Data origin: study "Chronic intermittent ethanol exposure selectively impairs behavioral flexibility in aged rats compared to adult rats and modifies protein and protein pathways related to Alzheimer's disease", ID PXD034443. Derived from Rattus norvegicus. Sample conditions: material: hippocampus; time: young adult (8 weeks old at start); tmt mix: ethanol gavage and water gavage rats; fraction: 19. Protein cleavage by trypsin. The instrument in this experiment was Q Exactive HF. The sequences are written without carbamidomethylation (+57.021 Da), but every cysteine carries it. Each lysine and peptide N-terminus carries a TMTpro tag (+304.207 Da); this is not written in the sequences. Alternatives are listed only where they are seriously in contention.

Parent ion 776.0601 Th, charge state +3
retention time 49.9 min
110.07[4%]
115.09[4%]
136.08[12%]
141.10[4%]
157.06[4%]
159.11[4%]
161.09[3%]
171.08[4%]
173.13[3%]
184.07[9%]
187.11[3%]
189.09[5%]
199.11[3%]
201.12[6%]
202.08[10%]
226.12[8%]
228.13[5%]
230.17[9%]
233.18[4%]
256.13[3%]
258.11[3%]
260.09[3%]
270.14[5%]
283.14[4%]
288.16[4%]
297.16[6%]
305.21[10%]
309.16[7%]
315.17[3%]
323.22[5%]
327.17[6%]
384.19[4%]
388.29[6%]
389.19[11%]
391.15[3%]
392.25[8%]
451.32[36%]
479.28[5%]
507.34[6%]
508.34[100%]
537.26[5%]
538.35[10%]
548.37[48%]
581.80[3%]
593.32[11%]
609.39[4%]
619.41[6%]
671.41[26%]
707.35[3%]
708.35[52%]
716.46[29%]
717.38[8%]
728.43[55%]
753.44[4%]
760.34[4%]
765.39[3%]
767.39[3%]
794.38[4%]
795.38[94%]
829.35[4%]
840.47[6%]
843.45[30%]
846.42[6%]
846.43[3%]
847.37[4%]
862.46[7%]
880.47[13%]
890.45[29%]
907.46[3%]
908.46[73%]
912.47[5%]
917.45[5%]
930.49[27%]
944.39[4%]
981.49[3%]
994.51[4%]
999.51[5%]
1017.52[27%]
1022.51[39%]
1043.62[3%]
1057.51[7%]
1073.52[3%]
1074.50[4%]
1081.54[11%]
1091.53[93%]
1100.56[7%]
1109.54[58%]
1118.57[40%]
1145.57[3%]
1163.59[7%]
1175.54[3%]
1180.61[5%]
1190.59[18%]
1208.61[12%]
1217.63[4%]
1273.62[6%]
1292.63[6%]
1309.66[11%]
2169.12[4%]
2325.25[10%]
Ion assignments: 508.34: y2; 795.38: b5; 1091.53: b8-18; 908.46: b6; 1109.54: b8; 728.43: y4; 708.35: b4; 1118.57: y8; 1022.51: b7; 451.32: y1; 843.45: y5; 890.45: b6-18; 1017.52: y7; 930.49: y6; 671.41: y3; 1190.59: b9-18; 880.47: a6; 1208.61: b9; 136.08: imm. Y; 593.32: b3; 1309.66: b10; 1081.54: a8; 305.21: intact tag; 202.08: int SN; 184.07: int SN-18; 392.25: b1; 1163.59: precursor^2+; 1100.56: y8-18; 1292.63: b10-17; 297.16: int SLN-18; 201.12: int SL; 270.14: int SVT-18; 228.13: int LN; 479.28: b2; 1180.61: a9; 189.09: int TS; 999.51: y7-18; 912.47: y6-18; 171.08: int TS-18; 159.11: int SV-28; 1217.63: y9; 288.16: int SVT; 994.51: a7; 187.11: int SV; 161.09: int TS-28; 767.39: a5; 260.09: int SDG; 391.15: int TSSD; 173.13: int SL-28; 315.17: int SLN
Best match: SSNDSLNSVTSSDGYGK
P(correct): 99%
Calculated mass: 2325.1581 Da
Precursor error: +0.1 ppm
Explained intensity: 76%
Backbone bonds with an ion: 16 of 16
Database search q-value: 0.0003
From protein: Adenomatous polyposis coli protein (Apc, P70478)
Residues: 957-973
Protein's organism: Rattus norvegicus
Order not shown by the fragments: none